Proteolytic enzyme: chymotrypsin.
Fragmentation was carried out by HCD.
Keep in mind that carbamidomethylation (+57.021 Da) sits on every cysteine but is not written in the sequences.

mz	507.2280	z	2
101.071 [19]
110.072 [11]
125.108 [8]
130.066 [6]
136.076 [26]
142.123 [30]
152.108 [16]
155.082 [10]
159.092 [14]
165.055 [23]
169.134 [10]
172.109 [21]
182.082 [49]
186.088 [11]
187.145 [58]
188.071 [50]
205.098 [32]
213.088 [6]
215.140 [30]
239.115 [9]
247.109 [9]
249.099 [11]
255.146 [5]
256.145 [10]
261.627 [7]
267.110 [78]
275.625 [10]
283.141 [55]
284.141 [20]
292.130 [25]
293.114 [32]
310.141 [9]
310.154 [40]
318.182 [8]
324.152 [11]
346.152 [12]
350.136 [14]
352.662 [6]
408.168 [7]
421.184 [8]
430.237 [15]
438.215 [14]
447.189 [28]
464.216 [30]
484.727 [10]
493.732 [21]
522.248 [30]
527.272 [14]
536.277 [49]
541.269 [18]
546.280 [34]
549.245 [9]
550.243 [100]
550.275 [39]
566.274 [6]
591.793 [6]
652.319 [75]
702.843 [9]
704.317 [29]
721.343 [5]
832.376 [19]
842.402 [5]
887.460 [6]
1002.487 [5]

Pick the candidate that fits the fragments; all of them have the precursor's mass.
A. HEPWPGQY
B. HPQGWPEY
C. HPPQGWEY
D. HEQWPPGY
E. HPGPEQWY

HEPWPGQY, listed as A. Compare the matched b and y ions: 10 for A, 2 for B, 2 for C, 3 for D and 2 for E.

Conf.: near certain
Annotation: [(182.082, "y1"), (310.141, "y2"), (464.216, "y4"), (267.110, "b2"), (550.243, "b4"), (275.625, "b4^2+"), (324.152, "b5^2+"), (704.317, "b6"), (352.662, "b6^2+"), (832.376, "b7"), (292.130, "y2-H2O"), (293.114, "y2-NH3"), (350.136, "y3-NH3"), (447.189, "y4-NH3"), (249.099, "b2-H2O"), (346.152, "b3-H2O"), (239.115, "a2"), (522.248, "a4"), (283.141, "int. PGQ"), (438.215, "int. PWPG"), (566.274, "int. PWPGQ"), (101.071, "imm Q"), (110.072, "imm H"), (136.076, "imm Y"), (159.092, "imm W")]